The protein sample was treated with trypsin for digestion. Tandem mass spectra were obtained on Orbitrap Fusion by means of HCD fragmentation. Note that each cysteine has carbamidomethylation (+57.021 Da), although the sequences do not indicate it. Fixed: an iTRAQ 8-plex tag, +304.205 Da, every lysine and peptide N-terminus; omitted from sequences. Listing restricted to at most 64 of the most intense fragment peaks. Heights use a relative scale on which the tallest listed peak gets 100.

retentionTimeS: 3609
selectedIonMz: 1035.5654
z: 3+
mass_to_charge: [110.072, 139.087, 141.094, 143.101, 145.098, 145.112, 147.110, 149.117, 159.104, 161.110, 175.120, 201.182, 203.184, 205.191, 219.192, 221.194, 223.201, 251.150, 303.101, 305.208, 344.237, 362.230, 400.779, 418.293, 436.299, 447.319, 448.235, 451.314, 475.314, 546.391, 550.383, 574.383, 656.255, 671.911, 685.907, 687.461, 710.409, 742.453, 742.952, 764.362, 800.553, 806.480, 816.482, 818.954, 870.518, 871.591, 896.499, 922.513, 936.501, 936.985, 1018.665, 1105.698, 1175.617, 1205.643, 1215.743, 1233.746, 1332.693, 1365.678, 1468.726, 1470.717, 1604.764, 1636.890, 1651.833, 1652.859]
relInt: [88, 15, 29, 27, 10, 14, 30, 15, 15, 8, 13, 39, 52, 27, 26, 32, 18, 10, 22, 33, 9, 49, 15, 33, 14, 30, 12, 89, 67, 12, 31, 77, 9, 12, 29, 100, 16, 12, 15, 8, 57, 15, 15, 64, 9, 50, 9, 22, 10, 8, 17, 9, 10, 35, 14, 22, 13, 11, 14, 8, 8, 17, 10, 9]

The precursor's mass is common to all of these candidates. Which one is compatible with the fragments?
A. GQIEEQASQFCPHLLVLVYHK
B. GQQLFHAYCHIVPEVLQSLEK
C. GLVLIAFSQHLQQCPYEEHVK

The answer is C. b and y ions with a match: 2 for A, 2 for B and 18 for C.

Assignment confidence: 0.99
What each peak is:
m/z 110.072: H immonium
m/z 251.150: internal HL
m/z 362.230: b1
m/z 447.319: a2
m/z 451.314: y1
m/z 475.314: b2
m/z 546.391: a3
m/z 550.383: y2
m/z 574.383: b3
m/z 685.907: b10^2+
m/z 687.461: b4
m/z 742.453: b11^2+
m/z 742.952: b11^2+ M+1
m/z 800.553: b5
m/z 806.480: b12^2+
m/z 816.482: y4
m/z 870.518: b13^2+
m/z 871.591: b6
m/z 1018.665: b7
m/z 1105.698: b8
m/z 1205.643: y7
m/z 1215.743: b9-H2O
m/z 1233.746: b9
m/z 1365.678: y8
m/z 1604.764: y10-NH3